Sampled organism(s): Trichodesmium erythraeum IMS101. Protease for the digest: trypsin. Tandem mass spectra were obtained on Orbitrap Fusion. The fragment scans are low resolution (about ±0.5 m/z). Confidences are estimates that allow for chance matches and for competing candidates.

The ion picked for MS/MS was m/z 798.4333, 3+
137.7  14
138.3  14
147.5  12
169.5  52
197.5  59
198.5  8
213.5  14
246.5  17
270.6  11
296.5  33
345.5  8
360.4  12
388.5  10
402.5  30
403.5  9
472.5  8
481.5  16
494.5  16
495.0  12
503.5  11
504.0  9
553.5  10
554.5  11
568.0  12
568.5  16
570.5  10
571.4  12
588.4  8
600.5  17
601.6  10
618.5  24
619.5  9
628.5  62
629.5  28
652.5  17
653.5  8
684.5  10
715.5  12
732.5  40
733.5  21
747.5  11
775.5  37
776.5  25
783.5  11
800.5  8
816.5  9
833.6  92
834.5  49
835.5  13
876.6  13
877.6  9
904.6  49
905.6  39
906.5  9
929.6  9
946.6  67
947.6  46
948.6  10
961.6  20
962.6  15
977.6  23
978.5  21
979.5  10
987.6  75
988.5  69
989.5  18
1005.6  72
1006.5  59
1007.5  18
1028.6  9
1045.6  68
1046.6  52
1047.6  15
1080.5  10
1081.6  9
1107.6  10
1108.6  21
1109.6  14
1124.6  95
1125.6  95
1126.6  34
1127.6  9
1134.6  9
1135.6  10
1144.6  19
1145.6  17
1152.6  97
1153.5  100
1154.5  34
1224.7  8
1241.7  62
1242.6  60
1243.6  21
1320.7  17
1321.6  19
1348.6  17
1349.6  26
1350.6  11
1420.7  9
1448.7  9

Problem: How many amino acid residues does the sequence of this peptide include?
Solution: It contains 21 residues.

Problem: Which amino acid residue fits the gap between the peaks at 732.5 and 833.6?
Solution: Observed 101.1, residue mass 101.0, matched to threonine (T).

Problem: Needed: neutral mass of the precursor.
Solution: Neutral mass = 3 × (m/z − 1.00728) = 2392.278 Da.

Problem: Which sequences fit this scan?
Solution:
- RLPNFFETFPVVLTNSEGVVK (confidence 99%)

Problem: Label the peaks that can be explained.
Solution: 1152.6: b9 | 833.6: y8 | 987.6: b8-H2O or b17-H2O 2+ | 1005.6: b8 | 1045.6: y10 | 946.6: y9 | 628.5: b5 | 1241.7: y12 | 1242.6: y12 M+1 | 1006.5: b8 M+1 | 1046.6: y10 M+1 | 904.6: b7 | 834.5: y8 M+1 | 947.6: y9 M+1 | 732.5: y7 | 775.5: b6 | 629.5: b5 M+1 | 618.5: y6 | 977.6: a8 | 733.5: y7 M+1 | 876.6: a7 | 715.5: b12-H2O 2+ or y7-NH3 | 747.5: a6 | 503.5: b8 2+ | 388.5: b6 2+ | 816.5: y8-NH3 | 929.6: y9-NH3 | 619.5: y6 M+1 | 1028.6: y10-NH3 | 1224.7: y12-NH3

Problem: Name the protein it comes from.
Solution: Photosystem II CP47 reaction center protein (psbB, Q10VU0), residues 358 to 378.